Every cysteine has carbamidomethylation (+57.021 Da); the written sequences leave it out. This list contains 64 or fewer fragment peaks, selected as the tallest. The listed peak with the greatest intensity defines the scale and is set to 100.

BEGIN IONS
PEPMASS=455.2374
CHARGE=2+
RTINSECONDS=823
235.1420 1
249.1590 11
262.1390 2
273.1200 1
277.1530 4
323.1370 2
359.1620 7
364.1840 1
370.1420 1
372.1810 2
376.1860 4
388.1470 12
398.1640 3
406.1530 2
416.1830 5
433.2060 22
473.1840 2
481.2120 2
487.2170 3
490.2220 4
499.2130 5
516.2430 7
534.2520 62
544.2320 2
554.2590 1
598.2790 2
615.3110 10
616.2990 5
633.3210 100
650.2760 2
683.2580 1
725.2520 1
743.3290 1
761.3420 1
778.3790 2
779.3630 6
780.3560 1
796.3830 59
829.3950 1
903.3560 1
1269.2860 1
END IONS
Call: IYVTGNDK [99%]
Formula: C40H64N10O14 | Precursor error: -0.1 ppm | Explained intensity: 88% | Backbone bonds with an ion: 6 of 7 | Observed mass: 908.460 Da | Stretches of unproven order: D7-K8
Annotation: a2 (249.16), y2 (262.14), internal TGN (273.12), b2 (277.15), y3-NH3 (359.16), internal YVT (364.18), y3 (376.19), internal TGND (388.15), y4-NH3 (416.18), y4 (433.21), y5-H2O (516.24), y5 (534.25), y6-H2O (615.31), y6-NH3 (616.30), y6 (633.32), y7-H2O (778.38), y7-NH3 (779.36), y7 (796.38)

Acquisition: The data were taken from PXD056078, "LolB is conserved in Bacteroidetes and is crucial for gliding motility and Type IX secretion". Organism: Flavobacterium johnsoniae. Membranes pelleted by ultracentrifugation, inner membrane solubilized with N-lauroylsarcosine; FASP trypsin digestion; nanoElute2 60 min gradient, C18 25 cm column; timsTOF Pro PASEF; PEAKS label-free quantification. The digest was prepared with trypsin. Instrument: timsTOF Pro.